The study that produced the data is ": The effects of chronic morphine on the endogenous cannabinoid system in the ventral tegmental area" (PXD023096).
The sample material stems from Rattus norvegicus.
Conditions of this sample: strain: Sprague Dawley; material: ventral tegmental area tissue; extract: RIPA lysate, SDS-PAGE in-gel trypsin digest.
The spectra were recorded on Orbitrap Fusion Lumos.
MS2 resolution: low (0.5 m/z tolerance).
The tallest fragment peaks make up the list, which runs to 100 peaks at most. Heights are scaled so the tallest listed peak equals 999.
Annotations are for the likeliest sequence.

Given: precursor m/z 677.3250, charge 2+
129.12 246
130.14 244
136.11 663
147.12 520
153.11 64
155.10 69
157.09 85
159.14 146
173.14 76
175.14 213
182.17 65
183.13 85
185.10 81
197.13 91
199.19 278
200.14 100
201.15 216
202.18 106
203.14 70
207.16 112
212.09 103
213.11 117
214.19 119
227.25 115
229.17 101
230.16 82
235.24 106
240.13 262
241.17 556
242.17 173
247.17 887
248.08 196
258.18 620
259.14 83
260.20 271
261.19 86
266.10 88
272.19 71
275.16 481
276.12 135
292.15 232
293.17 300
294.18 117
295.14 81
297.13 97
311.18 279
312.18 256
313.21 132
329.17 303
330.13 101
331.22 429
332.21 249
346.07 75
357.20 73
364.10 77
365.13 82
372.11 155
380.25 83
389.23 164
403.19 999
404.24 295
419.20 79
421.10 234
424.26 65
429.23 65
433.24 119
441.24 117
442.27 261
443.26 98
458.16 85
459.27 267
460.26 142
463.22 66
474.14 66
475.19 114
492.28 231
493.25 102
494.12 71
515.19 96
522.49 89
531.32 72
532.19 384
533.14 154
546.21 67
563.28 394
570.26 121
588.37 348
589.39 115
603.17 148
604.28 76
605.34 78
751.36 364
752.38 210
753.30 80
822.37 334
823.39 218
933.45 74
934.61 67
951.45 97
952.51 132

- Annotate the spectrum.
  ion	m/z
y1-H2O	129.12
imm. Y	136.11
y1	147.12
a2	247.17
y2	260.20
b2	275.16
y3	331.22
b3	403.19
b3 isotope	404.24
y4-H2O	441.24
y4-NH3	442.27
y4-NH3 isotope	443.26
y4	459.27
b4-NH3	515.19
y9-H2O(2+)	531.32
b4	532.19
b4 isotope	533.14
y5	588.37
y5 isotope	589.39
b5	603.17
b5 isotope	604.28
y6	751.36
y6 isotope	752.38
y7	822.37
y7 isotope	823.39
y8-H2O	933.45
y8	951.45

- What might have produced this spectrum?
  [-17.0265]-QYQEAYEQALK
Estimated confidence: 99%
Runners-up: none in contention

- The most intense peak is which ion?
  The ion b3 gives the peak at m/z 403.19; it corresponds to the first 3 residues (QYQ), charge 1+.

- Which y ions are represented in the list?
  y1, y2, y3, y4, y5, y6, y7 and y8.